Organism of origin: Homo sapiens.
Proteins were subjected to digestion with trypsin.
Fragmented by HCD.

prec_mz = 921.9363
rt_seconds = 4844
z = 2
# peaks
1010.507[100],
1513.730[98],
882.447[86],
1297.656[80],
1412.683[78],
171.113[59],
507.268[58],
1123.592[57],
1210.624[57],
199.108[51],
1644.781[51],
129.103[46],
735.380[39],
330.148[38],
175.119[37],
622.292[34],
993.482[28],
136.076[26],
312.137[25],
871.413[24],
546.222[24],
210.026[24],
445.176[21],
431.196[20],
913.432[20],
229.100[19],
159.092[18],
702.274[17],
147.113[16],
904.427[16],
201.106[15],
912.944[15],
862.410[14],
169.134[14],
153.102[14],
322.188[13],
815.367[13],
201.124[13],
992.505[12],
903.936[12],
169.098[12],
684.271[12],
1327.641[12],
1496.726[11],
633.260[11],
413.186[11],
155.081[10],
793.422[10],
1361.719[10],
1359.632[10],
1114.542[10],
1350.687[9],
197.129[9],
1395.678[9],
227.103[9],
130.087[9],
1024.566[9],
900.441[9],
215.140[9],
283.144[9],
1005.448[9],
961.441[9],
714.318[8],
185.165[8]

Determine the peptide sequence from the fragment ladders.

Charge 2+ and m/z 921.9363 put the neutral mass of the precursor at 1841.858 Da.

Here is the y series, read from the C-terminus and starting from water plus a proton (19.018):
y1 175.119: +156.101 = R
y2 322.188: +147.069 = F
y4 507.268: +185.080 = possibly A + N, or G + Q
y5 622.292: +115.024 = D
y6 735.380: +113.088 = L/I
y7 882.447: +147.067 = F
y8 1010.507: +128.060 = Q
y9 1123.592: +113.085 = L/I
y10 1210.624: +87.032 = S
y11 1297.656: +87.032 = S
y12 1412.683: +115.027 = tentatively D
y13 1513.730: +101.047 = T
y14 1644.781: +131.051 = M
Interval from the last y ion to the full peptide (MH+): 198.08 = possibly P + T

Take a proton (1.007) as the start and read the b series from the N-terminus:
b2 199.108: +198.101 = possibly P + T
b3 330.148: +131.040 = M
b4 431.196: +101.048 = T
b5 546.222: +115.026 = tentatively D
b6 633.260: +87.038 = S

Result: [gap 198.101]MT[gap 115.026]SSLQFLD[gap 185.080]FR, incomplete where a mass is shown. I and L are not distinguished.

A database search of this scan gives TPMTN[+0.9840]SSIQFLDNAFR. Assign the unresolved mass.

The gap of 198.101 is TP, calculated 198.100.
The gap of 115.026 is N[+0.9840], calculated 115.027.
The gap of 185.080 is NA, calculated 185.080.
The peptide's calculated mass is 1841.862 Da.

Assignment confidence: 0.99
Labelled peaks: 171.11 a(2), 175.12 y(1), 199.11 b(2), 201.11 int PM-CO, 201.12 int SI, 229.10 int PM, 312.14 b(3)-H2O, 322.19 y(2), 330.15 b(3), 413.19 b(4)-H2O, 431.20 b(4), 445.18 int PMTN[+0.9840], 507.27 y(4), 546.22 b(5), 622.29 y(5), 633.26 b(6), 702.27 b(7)-H2O, 735.38 y(6), 815.37 b(8)-H2O, 862.41 y(15)-H2O(2+), 871.41 y(15)(2+), 882.45 y(7), 913.43 precursor-NH3(2+), 992.51 y(8)-H2O, 993.48 y(8)-NH3, 1010.51 y(8), 1123.59 y(9), 1210.62 y(10), 1297.66 y(11), 1412.68 y(12), 1513.73 y(13), 1644.78 y(14)